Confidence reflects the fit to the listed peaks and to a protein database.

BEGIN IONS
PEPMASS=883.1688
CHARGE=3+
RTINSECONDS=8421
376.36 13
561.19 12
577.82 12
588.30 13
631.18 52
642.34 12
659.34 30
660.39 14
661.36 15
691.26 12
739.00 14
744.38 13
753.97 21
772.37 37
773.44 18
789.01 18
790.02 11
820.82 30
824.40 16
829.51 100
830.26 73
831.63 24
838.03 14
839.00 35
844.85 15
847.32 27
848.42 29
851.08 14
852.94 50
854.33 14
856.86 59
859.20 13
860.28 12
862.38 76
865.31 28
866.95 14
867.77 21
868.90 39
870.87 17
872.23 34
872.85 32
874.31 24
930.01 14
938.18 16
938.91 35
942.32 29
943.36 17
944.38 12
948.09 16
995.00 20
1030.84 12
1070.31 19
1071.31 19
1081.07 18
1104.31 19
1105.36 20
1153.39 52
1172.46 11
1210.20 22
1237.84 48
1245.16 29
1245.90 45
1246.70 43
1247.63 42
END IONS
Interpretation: (+229.16)-LGSTAIGIQTSEGVC(+57.02)LAVEK(+229.16)R [99%]
Precursor error: +2.5 ppm
Matched intensity: 26%
Cleavages seen: 10 of 20
Protein's organism: Homo sapiens
Residues the ladder does not order: G2-S3, I8-T10, S11-C15, A17-V18, E19-R21
Matched peaks: 588.30 (b4) | 659.34 (b5) | 660.39 (b5 isotope) | 661.36 (y3) | 739.00 (y11(2+)) | 772.37 (b6 or b14(2+)) | 829.51 (b7) | 831.63 (y5) | 852.94 (b15(2+)) | 938.91 (y15(2+)) | 995.00 (y16(2+)) | 1030.84 (y17(2+)) | 1081.07 (y18(2+)) | 1153.39 (y20(2+))

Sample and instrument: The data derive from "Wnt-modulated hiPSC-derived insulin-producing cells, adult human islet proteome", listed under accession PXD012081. The sample was sourced from Homo sapiens. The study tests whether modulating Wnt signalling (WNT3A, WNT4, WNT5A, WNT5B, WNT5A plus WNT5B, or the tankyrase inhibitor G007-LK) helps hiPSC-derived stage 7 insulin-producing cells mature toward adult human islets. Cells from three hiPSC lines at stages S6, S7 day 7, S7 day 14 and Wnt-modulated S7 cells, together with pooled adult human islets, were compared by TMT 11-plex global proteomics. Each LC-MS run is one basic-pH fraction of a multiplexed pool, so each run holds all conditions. Conditions of this sample: run type: fraction series; material: hiPSC-derived pancreatic endocrine cells and adult pancreatic islets (mixed in TMT pool); extract: basic pH reversed-phase peptide fraction. Digested with trypsin. Recorded with CID fragmentation (instrument: Orbitrap Fusion). The fragment scans are low resolution (about ±0.5 m/z).